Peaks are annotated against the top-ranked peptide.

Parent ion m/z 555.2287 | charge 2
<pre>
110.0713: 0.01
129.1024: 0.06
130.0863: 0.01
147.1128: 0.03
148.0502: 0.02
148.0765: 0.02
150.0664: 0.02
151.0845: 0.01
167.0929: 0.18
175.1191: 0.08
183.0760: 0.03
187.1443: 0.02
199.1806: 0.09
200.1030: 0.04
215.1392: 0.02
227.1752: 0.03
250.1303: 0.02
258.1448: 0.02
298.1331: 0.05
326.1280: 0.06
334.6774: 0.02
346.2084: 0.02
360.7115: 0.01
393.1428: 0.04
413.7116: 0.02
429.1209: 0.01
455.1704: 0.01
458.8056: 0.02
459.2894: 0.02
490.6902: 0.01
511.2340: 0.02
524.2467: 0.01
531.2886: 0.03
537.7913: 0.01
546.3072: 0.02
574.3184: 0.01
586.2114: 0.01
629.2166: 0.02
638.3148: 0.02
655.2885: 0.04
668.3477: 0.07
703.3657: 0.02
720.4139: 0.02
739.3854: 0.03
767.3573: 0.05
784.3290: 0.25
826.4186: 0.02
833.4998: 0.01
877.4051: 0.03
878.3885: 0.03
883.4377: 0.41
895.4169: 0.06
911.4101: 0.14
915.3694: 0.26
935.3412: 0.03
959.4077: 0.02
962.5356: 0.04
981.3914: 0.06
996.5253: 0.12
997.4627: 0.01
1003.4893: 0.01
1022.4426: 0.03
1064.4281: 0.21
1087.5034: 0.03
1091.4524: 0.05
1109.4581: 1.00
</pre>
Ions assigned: 110.0713 -> Imm-H, 167.0929 -> a1, 175.1191 -> y1, 298.1331 -> a2, 326.1280 -> b2, 455.1704 -> b3, 524.2467 -> y4, 586.2114 -> b4, 655.2885 -> y5, 784.3290 -> y6, 915.3694 -> y7, 935.3412 -> b7, 1109.4581 -> p
Peptide: [Carbamidomethyl]-HMEMYADR (confidence 45%); or H[Carbamidomethyl]MEMYADR (confidence 40%)
Source protein: Acetyl-CoA carboxylase 1 (ACACA, Q13085); Neutral mass: 1108.443 Da

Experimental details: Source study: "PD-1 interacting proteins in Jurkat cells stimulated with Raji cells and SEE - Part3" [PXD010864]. The sample was prepared from Homo sapiens. Affinity purification-mass spectrometry of Twin-Strep-tagged PD-1 expressed in Jurkat T cells to define the PD-1 interactome after contact with Raji B cells, with or without PD-L1 and the superantigen SEE. Cells were lysed before or 2 and 5 min after contact, with untagged PD-1 Jurkat cells as specificity controls, in three biological replicates. The runs here are peak lists from data-dependent runs used for spectral library building. Recorded for this sample: strain: Jurkat T cells with Raji B cells; material: cell lysate; extract: Strep-Tactin affinity purification of PD-1 complexes. The protein sample was treated with trypsin for digestion. The data come from Orbitrap Fusion Lumos. Charge deconvolution was applied to those fragments whose charge was readable.